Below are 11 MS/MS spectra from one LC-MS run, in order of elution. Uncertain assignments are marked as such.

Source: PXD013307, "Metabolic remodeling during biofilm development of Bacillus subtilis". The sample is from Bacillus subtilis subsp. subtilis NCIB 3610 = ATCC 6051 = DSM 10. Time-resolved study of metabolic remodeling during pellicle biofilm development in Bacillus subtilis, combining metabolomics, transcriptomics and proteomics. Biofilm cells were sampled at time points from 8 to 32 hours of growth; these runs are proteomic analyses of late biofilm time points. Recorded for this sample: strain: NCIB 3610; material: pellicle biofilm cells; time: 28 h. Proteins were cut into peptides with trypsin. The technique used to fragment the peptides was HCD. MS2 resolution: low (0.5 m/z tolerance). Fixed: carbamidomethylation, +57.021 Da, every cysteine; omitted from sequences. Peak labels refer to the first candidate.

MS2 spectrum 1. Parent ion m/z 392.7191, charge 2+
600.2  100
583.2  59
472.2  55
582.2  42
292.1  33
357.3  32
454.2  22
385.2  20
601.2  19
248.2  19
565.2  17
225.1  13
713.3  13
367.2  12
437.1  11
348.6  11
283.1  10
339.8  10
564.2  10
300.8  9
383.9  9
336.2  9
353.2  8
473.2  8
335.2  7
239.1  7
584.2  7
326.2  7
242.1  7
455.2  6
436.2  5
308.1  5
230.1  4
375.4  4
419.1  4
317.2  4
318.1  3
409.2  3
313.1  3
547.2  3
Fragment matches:
230.1	y2-H2O
248.2	y2
300.8	y5(2+)
313.1	b3
357.3	y6(2+)
367.2	y3-H2O
383.9	parent-H2O(2+)
385.2	y3
454.2	y4-H2O
472.2	y4
473.2	y4 M+1
600.2	y5
601.2	y5 M+1
713.3	y6
Match: ALQSHTK
Reliability: 95%
Calculated monoisotopic mass: 783.4239 Da
Explained intensity: 52%
Bond coverage: 5 of 6
Order not shown by the fragments: T6-K7

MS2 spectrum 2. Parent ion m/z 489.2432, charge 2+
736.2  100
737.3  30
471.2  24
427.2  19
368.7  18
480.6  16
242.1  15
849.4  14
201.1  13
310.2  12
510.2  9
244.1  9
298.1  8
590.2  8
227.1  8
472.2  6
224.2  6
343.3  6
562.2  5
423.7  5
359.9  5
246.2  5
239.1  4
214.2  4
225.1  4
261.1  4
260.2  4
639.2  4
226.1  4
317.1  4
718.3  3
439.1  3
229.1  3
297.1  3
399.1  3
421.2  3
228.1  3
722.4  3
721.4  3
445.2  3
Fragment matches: nothing assigned
Match: unknown

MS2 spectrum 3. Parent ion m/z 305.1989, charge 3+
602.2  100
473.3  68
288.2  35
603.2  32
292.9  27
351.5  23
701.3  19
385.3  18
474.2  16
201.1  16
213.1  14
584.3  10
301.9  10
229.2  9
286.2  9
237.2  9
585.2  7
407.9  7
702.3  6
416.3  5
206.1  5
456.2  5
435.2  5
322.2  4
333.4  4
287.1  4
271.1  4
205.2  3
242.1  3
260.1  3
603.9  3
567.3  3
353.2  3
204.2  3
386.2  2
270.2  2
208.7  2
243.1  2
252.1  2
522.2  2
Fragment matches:
208.7	y3(2+)
213.1	b2
237.2	y4(2+)
286.2	y2-NH3
301.9	y5(2+)
351.5	y6(2+)
407.9	y7(2+)
416.3	y3
456.2	y4-NH3
473.3	y4
474.2	y4 M+1
584.3	y5-H2O
602.2	y5
603.2	y5 M+1
701.3	y6
702.3	y6 M+1
Match: VLVEGLKR
Reliability: 90%
Calculated monoisotopic mass: 912.5757 Da
Explained intensity: 67%
Bond coverage: 5 of 7
Order not shown by the fragments: L6-R8

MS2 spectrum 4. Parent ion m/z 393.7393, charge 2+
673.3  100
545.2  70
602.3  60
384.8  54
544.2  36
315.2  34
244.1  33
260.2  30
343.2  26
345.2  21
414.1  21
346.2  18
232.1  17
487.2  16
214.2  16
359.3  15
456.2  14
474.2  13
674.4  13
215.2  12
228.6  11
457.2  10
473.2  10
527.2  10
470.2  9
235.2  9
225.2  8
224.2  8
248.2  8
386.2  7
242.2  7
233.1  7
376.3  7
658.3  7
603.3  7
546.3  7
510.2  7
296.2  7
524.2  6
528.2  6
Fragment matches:
242.2	y2-H2O
244.1	y4(2+)
260.2	y2
359.3	y3
384.8	parent-H2O(2+)
470.2	y4-NH3
487.2	y4
510.2	b5-NH3
527.2	b5
602.3	y5
603.3	y5 M+1
673.3	y6
674.4	y6 M+1
Match: LADQVLK
Reliability: 90%
Calculated monoisotopic mass: 785.4647 Da
Explained intensity: 46%
Bond coverage: 5 of 6
Order not shown by the fragments: L6-K7

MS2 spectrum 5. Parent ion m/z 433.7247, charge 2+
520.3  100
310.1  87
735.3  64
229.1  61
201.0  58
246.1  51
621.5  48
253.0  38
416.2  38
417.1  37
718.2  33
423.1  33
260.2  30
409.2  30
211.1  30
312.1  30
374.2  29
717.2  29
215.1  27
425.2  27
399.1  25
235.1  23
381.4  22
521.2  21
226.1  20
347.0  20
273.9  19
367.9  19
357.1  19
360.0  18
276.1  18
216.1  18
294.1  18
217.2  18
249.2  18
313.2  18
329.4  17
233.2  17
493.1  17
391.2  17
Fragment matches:
229.1	b2-NH3
246.1	b2
310.1	y2
347.0	b3
423.1	y3
520.3	y4
521.2	y4 M+1
621.5	y5
735.3	y6
Match: MNTPLYK
Reliability: 85%
Calculated monoisotopic mass: 865.4368 Da
Explained intensity: 38%
Bond coverage: 5 of 6
Order not shown by the fragments: Y6-K7

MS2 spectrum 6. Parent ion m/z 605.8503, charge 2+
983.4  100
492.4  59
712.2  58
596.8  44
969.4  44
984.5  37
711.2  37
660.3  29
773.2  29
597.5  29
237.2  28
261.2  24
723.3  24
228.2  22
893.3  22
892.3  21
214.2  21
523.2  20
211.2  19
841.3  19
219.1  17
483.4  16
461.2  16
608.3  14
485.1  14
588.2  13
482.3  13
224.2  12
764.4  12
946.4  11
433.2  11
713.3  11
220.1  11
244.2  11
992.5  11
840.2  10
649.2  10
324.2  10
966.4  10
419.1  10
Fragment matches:
211.2	b2-NH3
228.2	b2
261.2	y2
492.4	y8(2+)
523.2	y4
596.8	parent-H2O(2+)
660.3	y5
773.2	y6
983.4	y8
984.5	y8 M+1
Match: VKPILHFDNK
Reliability: 85%
Calculated monoisotopic mass: 1209.6870 Da
Explained intensity: 41%
Bond coverage: 5 of 9
Order not shown by the fragments: V1-K2, P3-I4, F7-D8, N9-K10

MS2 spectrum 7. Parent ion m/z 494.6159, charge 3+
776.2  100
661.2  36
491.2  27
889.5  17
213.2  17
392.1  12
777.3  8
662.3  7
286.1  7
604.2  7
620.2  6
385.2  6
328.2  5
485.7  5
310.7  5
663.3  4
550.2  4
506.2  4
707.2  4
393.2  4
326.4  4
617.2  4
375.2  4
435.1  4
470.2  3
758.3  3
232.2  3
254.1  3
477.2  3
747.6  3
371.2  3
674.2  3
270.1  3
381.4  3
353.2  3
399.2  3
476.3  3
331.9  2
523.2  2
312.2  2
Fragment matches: nothing assigned
Match: not identified

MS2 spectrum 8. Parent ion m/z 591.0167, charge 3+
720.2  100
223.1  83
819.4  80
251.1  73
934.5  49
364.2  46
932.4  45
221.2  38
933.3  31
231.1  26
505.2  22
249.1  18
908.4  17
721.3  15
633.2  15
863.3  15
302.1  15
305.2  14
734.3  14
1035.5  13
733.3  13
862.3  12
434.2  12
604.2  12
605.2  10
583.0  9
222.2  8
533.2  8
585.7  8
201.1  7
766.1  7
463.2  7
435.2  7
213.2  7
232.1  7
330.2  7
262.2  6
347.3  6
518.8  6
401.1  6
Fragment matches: nothing assigned
Match: no peptide assigned

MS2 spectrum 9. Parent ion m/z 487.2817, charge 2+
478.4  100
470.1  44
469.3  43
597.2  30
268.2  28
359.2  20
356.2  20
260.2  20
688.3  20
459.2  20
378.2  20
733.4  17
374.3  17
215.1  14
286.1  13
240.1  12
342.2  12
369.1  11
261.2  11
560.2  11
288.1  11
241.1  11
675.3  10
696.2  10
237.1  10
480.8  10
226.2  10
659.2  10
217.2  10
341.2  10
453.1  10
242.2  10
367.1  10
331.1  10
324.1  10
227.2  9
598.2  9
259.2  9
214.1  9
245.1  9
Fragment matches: nothing assigned
Match: none found

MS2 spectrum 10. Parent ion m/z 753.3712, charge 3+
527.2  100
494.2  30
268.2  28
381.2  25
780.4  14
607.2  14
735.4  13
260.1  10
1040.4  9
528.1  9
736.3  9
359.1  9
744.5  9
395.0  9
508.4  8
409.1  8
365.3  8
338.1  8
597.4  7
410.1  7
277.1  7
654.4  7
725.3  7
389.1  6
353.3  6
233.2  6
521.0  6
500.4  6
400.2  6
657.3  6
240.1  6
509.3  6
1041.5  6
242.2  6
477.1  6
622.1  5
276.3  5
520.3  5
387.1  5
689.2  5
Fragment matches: nothing assigned
Match: no confident match

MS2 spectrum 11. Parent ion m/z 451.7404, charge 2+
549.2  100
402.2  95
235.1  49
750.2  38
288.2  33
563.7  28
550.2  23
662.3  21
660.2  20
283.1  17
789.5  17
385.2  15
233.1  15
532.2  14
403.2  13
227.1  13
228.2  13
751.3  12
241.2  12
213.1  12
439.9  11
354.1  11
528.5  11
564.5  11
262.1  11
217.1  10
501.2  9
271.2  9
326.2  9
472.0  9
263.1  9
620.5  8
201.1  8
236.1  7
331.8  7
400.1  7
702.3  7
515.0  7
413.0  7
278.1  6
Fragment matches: nothing assigned
Match: not identified